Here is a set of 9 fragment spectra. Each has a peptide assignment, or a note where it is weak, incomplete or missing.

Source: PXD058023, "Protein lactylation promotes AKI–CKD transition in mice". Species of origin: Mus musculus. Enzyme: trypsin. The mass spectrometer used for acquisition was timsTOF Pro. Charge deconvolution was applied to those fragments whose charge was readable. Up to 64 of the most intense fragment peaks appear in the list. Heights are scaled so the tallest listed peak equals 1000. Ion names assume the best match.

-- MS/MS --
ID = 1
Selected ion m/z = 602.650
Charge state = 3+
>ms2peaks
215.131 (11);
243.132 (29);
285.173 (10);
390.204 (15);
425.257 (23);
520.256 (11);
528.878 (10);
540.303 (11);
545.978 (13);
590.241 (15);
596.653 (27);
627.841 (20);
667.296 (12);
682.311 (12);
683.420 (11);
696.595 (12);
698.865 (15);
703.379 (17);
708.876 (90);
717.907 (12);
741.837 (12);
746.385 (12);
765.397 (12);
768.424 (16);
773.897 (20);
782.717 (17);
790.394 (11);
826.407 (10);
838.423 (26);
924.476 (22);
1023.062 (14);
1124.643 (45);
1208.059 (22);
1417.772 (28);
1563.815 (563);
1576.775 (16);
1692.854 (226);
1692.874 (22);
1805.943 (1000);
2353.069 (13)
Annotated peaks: b(2) at 243.132, b(3) at 390.204, y(3) at 425.257, p-H2O³⁺ at 596.653, b(5) at 682.311, y(10)²⁺ at 708.876, y(5) at 768.424, y(11)-NH3²⁺ at 773.897, y(12)-NH3²⁺ at 838.423, y(8) at 1124.643, y(11) at 1563.815, y(12) at 1692.854, p at 1805.943
Peptide: IEFYELDKK[+86.0368]EHIR
Conf.: leaning
Alternatives: IEFYELDK[+86.0368]KEHIR - doubtful
Too few site-determining ions to place the modification firmly.
From protein: Phosphomannomutase 2 (Pmm2, Q9Z2M7); Species: Mus musculus

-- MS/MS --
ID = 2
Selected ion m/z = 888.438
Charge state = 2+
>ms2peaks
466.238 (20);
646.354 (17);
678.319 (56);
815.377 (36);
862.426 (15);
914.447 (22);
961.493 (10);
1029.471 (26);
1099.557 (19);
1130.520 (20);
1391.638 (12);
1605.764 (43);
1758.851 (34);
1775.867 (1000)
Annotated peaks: y(4) at 466.238, b(5) at 646.354, y(6) at 678.319, y(7) at 815.377, b(7) at 862.426, y(8) at 914.447, b(8) at 961.493, y(9) at 1029.471, y(10) at 1130.520, y(12) at 1391.638, y(13) at 1605.764, p at 1775.867
Peptide: AVK[+86.0368]NFTDVHPDYGAR
Conf.: fairly confident
Modified residues: hydroxyisobutyrylation on K3; Explained intensity: 96%; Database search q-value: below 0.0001; From protein: Catalase (Cat, P24270); Species: Mus musculus; Residues whose order the peaks leave open: A1-V2, N4-F5, P10-D11, Y12-R15

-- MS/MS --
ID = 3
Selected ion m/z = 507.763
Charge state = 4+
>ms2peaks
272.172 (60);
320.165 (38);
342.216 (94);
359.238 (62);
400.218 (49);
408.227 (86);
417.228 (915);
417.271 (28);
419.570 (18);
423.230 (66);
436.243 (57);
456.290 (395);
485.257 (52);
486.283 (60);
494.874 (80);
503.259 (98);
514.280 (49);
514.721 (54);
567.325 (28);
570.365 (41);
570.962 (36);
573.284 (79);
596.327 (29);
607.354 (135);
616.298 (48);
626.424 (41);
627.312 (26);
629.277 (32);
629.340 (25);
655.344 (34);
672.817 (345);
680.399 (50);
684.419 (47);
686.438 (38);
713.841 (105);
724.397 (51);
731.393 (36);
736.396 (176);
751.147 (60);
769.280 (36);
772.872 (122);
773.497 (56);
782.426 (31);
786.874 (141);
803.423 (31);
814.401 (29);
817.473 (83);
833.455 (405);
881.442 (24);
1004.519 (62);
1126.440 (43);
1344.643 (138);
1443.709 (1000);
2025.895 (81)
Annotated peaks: a(2) at 272.172, y(3)-NH3 at 342.216, y(3) at 359.238, y(7)²⁺ at 400.218, y(4) at 456.290, p-H2O⁴⁺ at 503.259, y(5)-H2O at 567.325, y(10)-NH3²⁺ at 573.284, b(10)²⁺ at 672.817, b(11)-NH3²⁺ at 713.841, b(12)²⁺ at 786.874, b(10) at 1344.643, b(11) at 1443.709
Peptide: LWNTK[+86.0368]HHPEDVEPALR
Conf.: doubtful

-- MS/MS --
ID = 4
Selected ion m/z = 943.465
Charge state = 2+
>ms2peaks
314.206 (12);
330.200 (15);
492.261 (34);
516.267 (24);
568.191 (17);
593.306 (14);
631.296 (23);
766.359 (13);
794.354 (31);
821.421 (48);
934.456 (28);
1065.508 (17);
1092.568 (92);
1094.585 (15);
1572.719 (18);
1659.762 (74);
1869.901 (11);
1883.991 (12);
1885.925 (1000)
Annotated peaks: b(3) at 314.206, y(4) at 492.261, b(5) at 516.267, y(5) at 593.306, b(6) at 631.296, a(7) at 766.359, b(7) at 794.354, y(7) at 821.421, p-H2O²⁺ at 934.456, b(9) at 1065.508, y(9) at 1092.568, y(13) at 1572.719, y(14) at 1659.762, p at 1885.925
Peptide: ILSSDDYGK[+86.0368]DLTSVMR
Conf.: fairly confident
Modified residues: hydroxyisobutyrylation on K9; Explained intensity: 95%; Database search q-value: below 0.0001; From protein: Spectrin beta chain, non-erythrocytic 1 (Sptbn1, Q62261); Species: Mus musculus; Residues whose order the peaks leave open: S4-D5, G8-K9, D10-L11, S13-R16

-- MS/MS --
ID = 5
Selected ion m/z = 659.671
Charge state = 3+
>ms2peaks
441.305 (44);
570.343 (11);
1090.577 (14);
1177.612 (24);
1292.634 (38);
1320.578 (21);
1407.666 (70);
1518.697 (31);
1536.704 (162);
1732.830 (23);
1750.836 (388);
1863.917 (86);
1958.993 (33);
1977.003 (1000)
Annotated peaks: b(3) at 441.305, b(4) at 570.343, y(9) at 1090.577, y(10) at 1177.612, y(11) at 1292.634, y(12) at 1407.666, y(13)-H2O at 1518.697, y(13) at 1536.704, y(14)-H2O at 1732.830, y(14) at 1750.836, y(15) at 1863.917, p at 1977.003
Peptide: LLK[+86.0368]EDDSYGFHLNAIR
Conf.: tentative

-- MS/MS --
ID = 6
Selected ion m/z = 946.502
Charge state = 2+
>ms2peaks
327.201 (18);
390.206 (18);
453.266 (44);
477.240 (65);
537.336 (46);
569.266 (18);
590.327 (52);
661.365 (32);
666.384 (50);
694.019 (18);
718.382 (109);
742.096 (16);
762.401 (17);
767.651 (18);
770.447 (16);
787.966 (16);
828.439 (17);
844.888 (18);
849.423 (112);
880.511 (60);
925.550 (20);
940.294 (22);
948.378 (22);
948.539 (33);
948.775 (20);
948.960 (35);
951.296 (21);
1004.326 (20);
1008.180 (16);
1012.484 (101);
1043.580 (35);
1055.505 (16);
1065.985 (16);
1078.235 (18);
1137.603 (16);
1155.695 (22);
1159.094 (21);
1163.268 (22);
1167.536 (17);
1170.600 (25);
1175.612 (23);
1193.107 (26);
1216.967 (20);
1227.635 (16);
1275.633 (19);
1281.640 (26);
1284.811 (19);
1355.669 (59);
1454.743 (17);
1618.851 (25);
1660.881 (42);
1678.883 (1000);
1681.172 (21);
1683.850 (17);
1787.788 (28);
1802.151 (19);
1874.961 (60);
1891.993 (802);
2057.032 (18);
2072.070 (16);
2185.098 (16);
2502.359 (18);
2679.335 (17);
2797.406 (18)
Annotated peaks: y(3) at 390.206, y(4) at 477.240, b(5) at 537.336, y(5) at 590.327, y(6) at 661.365, b(6) at 666.384, y(7) at 718.382, y(8) at 849.423, b(7) at 880.511, y(9) at 1012.484, b(8) at 1043.580, y(11) at 1355.669, y(14)-H2O at 1660.881, y(14) at 1678.883, p at 1891.993
Peptide: NVPLLEK[+86.0368]YMGALSQSR
Conf.: fairly confident
Modified residues: hydroxyisobutyrylation on K7; Explained intensity: 71%; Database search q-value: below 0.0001; From protein: Hydroxylysine kinase (Hykk, Q5U5V2); Species: Mus musculus; Residues whose order the peaks leave open: N1-V2, P3-L5, Q14-R16

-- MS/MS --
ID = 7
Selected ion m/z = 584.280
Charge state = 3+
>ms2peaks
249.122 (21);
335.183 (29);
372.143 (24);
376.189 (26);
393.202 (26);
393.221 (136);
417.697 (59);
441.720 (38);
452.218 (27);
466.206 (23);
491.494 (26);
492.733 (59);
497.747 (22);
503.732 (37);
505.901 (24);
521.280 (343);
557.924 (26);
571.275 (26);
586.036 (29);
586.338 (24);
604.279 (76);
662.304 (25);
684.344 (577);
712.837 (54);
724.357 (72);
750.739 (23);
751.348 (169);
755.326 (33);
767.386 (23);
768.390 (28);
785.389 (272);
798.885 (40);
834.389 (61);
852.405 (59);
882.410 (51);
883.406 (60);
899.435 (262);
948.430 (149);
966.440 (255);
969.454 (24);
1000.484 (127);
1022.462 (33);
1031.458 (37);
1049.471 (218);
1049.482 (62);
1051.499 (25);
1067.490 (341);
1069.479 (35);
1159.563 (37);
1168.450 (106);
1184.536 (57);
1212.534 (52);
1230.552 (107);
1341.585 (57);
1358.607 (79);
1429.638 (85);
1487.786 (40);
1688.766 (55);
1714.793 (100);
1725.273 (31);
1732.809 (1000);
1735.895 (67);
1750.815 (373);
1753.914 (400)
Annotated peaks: int. FT at 249.122, b(3)-H2O at 372.143, y(6)²⁺ at 393.202, y(3) at 393.221, b(6)-H2O²⁺ at 417.697, y(4) at 521.280, b(4) at 604.279, y(5) at 684.344, b(5) at 751.348, y(6)-H2O at 767.386, y(6) at 785.389, y(12)-NH3²⁺ at 798.885, b(6)-H2O at 834.389, b(6) at 852.405, y(7)-NH3 at 882.410, y(7) at 899.435, b(7)-H2O at 948.430, b(7) at 966.440, y(8) at 1000.484, b(8)-H2O at 1049.482, b(8) at 1067.490, b(9)-H2O at 1212.534, b(9) at 1230.552, b(10)-NH3 at 1341.585, b(10) at 1358.607, b(11) at 1429.638, p at 1750.815
Peptide: HHDK[+86.0368]FTNTYQAFR
Conf.: fairly confident
Modified residues: hydroxyisobutyrylation on K4; Explained intensity: 57%; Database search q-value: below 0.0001; From protein: Mitochondrial nicotinamide adenine dinucleotide transporter SLC25A51 (Slc25a51, Q5HZI9); Species: Mus musculus; Residues whose order the peaks leave open: H1-K4, F12-R13

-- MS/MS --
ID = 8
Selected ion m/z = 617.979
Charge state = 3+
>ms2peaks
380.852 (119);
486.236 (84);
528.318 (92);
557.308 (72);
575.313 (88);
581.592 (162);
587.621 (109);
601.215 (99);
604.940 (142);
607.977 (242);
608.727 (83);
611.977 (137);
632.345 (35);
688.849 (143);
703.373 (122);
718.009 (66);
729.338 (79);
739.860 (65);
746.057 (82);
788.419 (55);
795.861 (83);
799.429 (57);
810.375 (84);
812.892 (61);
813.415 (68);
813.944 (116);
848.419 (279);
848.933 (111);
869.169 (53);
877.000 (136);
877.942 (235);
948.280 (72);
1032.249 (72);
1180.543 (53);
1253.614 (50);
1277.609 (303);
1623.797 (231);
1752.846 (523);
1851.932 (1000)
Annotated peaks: b(6)-H2O at 557.308, b(6) at 575.313, p-H2O³⁺ at 611.977, y(5) at 632.345, y(11)²⁺ at 688.849, y(6) at 703.373, b(13)²⁺ at 739.860, y(13)²⁺ at 812.892, y(14)²⁺ at 848.419, y(10) at 1277.609, y(15) at 1752.846
Peptide: VGAFTVVC[+57.0215]K[+72.0211]DAEEAKR
Conf.: leaning

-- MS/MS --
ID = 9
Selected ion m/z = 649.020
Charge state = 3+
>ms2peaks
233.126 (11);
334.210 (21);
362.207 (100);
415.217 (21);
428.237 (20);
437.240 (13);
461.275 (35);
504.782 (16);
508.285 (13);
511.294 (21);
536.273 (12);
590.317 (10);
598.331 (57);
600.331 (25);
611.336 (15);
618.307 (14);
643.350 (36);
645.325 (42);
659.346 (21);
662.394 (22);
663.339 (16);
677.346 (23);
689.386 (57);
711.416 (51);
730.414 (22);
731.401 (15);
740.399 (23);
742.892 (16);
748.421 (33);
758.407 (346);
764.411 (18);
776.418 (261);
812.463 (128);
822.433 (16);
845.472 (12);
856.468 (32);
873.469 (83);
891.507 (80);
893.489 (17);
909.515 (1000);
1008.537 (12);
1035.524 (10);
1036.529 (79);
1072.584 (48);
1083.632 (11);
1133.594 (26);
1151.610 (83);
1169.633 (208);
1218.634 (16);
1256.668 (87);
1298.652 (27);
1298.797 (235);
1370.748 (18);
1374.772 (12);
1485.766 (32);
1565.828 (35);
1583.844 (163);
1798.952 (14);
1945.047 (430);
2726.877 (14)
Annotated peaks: none made
Peptide: unknown